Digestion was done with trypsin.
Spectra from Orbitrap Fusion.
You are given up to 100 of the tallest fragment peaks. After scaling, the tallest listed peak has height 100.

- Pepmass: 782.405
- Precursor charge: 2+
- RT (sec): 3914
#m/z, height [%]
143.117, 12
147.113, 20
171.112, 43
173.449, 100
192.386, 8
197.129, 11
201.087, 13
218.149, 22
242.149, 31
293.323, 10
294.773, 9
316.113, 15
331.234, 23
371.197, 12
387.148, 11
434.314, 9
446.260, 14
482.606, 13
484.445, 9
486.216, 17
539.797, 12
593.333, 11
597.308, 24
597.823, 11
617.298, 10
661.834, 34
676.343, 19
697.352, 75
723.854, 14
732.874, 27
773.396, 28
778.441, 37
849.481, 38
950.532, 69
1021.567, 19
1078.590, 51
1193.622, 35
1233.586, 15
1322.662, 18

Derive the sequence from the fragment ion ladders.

Neutral precursor mass: 1562.795 Da, from m/z 782.405 at charge 2+.

y ions read from the C-terminal end; the starting point is water plus a proton (19.018):
y1 147.113: +128.095 = K
y2 218.149: +71.036 = A
y3 331.234: +113.085 = L/I
y4 446.260: +115.026 = D
y5 593.333: +147.073 = F
y7 778.441: +185.108 = a gap, perhaps G + K
y8 849.481: +71.040 = A
y9 950.532: +101.051 = T
y10 1021.567: +71.035 = A
y11 1078.590: +57.023 = G
y12 1193.622: +115.032 = possibly D
y13 1322.662: +129.040 = E
MH+ minus the last y ion: 241.14 = a gap, perhaps L/I + Q

Here is the b series, read from the N-terminus and starting from a proton (1.007):
b2 171.112: +170.105 = a gap, perhaps A + V, or G + L/I
b3 242.149: +71.037 = A
b4 371.197: +129.048 = E
b5 486.216: +115.019 = possibly D
b? 1233.586: +747.370 = a gap, left open
Last b ion to whole peptide (MH+, less water): 312.21 = possibly R + R

What the steps support is [170.105]AE[115.019]GATA[185.108]FDLAK; they leave the rest open. L stands for leucine or isoleucine, which have the same mass.

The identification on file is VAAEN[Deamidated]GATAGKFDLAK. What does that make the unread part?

- VA: calculated 170.106, observed 170.105
- N[Deamidated]: calculated 115.027, observed 115.019
- GK: calculated 185.116, observed 185.108
Whole peptide: calculated 1562.794 Da, measured 1562.795.

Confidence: confident, 99%
Peak identities: y(1)+ = 147.11, y(2)+ = 218.15, y(3)+ = 331.23, y(4)+ = 446.26, y(5)+ = 593.33, y(7)+ = 778.44, y(8)+ = 849.48, y(9)+ = 950.53, y(10)+ = 1021.57, y(11)+ = 1078.59, y(11)++ = 539.80, y(12)+ = 1193.62, y(12)++ = 597.31, y(13)+ = 1322.66, y(13)++ = 661.83, y(14)++ = 697.35, y(15)++ = 732.87, b(2)+ = 171.11, b(3)+ = 242.15, b(4)+ = 371.20, b(5)+ = 486.22, b(13)+ = 1233.59, b(13)++ = 617.30, y(15)-H2O++ = 723.85, a(2)+ = 143.12, prec-H2O++ = 773.40, internal AE = 201.09, internal AEN[Deamidated] = 316.11, internal AAEN[Deamidated] = 387.15